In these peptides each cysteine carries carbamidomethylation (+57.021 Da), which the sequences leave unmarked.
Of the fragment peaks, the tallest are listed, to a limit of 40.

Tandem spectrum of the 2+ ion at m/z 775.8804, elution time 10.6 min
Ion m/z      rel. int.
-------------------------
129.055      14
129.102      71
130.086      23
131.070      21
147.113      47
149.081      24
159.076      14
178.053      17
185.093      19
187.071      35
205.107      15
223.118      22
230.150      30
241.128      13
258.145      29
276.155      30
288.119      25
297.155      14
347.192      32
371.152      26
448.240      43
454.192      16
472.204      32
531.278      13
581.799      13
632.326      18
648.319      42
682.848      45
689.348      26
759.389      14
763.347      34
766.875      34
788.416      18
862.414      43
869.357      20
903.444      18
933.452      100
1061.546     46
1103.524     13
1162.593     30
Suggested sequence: GETTTKAVDAETAEK [99%]
Modifications: none
Calculated mass: 1549.7471 Da
Precursor error: -0.6 ppm
Share of listed intensity explained: 82%
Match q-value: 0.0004
From protein: Immunoglobulin G-binding protein G (spg, P06654)
Position in protein: 310-324
Species: Streptococcus sp.
Precursor neutral mass: 1549.746 Da
Peak assignments: 933.452 is y9 | 129.102 is y1-H2O | 147.113 is y1 | 1061.546 is y10 | 682.848 is y13++ | 862.414 is y8 | 448.240 is y4 | 648.319 is y6 | 187.071 is b2 | 763.347 is y7 | 766.875 is precursor-H2O++ | 472.204 is b5-H2O | 347.192 is y3 | 230.150 is TK internal | 276.155 is y2 | 1162.593 is y11 | 258.145 is y2-H2O | 371.152 is b4-H2O | 689.348 is b7 | 288.119 is b3 | 130.086 is y1-NH3 | 788.416 is b8 | 903.444 is b9 | 632.326 is y12++ | 159.076 is a2 | 1103.524 is b11 | 581.799 is y11++ | 531.278 is y10++

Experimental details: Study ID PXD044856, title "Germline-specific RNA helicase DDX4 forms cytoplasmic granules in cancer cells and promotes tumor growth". The analysed material came from Homo sapiens. Immunoprecipitation with anti-DDX4 or control IgG; peptides separated on a 15 cm C18 nano-column with a 40 min gradient on Easy-nLC1200 coupled to Q Exactive HF, data-dependent top-10 HCD. Sample conditions: treatment: control IgG immunoprecipitation; extract: immunoprecipitate. Digest: trypsin. The fragments were produced by HCD.